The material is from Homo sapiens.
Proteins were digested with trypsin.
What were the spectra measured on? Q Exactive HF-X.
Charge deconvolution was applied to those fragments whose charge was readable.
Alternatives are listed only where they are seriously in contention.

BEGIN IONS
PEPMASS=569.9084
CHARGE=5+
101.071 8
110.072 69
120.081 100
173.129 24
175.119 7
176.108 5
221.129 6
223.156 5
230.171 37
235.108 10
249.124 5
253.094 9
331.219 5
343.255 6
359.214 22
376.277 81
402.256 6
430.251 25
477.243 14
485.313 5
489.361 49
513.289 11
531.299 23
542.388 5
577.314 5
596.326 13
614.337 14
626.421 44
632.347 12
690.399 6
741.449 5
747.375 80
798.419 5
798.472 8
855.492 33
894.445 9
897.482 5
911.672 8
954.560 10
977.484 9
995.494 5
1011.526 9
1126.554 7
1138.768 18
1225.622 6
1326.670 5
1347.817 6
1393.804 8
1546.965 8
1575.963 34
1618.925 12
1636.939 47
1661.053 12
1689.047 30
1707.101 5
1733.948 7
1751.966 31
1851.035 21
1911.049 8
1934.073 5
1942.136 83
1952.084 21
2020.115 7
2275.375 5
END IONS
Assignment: [TMT6plex]-EATTDFTVDSRPLTQVGGDHIK[TMT6plex]
Estimated confidence: confident, 99%
Modified residues: a TMT 6/10/11-plex tag on the N-terminus and a TMT 6/10/11-plex tag on K22
Molecular formula: C118[13C]8H203N31[15N]2O41
Backbone bonds with an ion: 17 of 21
From protein: Filamin-B (FLNB, O75369)
Protein positions: 1246-1267
Identified fragments:
ion	m/z
immonium Q	101.071
immonium H	110.072
immonium F	120.081
internal FT-CO	221.129
intact tag	230.171
internal FT	249.124
internal DH	253.094
a1	331.219
b1	359.214
y1	376.277
a2	402.256
b2	430.251
y2	489.361
b3-H2O	513.289
b3	531.299
b4-H2O	614.337
y3	626.421
b4	632.347
y4	741.449
b5	747.375
y5	798.472
y6	855.492
b6	894.445
y7	954.560
b7-H2O	977.484
b7	995.494
y11	1393.804
y13-H2O	1618.925
y13	1636.939
y14-H2O	1733.948
y14	1751.966
y15	1851.035
y16-H2O	1934.073
y16	1952.084